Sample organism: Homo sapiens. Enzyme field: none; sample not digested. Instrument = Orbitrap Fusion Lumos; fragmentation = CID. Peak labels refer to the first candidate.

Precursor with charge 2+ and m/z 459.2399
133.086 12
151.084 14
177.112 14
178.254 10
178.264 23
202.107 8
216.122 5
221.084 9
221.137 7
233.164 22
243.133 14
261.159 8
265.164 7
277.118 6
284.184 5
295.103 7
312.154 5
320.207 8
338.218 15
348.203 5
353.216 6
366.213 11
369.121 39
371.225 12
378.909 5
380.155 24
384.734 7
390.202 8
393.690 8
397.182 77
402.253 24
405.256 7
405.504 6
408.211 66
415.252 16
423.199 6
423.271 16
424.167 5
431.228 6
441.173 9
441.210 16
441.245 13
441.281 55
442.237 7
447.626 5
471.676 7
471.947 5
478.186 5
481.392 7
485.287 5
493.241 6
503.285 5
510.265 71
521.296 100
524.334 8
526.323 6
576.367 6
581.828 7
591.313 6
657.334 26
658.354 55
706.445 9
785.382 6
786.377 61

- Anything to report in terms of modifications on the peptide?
  No.

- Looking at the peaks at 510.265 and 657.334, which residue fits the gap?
  It works out to 147.069, which fits phenylalanine (F) (residue mass 147.068).

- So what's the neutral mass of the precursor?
  916.465 Da, from (m/z − 1.00728) × 2.

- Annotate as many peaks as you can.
  408.211 [y3]; 521.296 [y4]; 397.182 [b5]; 510.265 [b6]; 657.334 [b7]; 786.377 [b8]; 243.133 [y2-H2O]; 390.202 [y3-H2O]; 503.285 [y4-H2O]; 380.155 [b5-NH3]; 493.241 [b6-NH3]; 233.164 [internal IF-CO]; 261.159 [internal IF]; 277.118 [internal FE]

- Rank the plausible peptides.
  GPNGAIFEL, probability 95%

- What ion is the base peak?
  The m/z 521.296 peak is y4, meaning the last 4 residues (IFEL), charge 1+.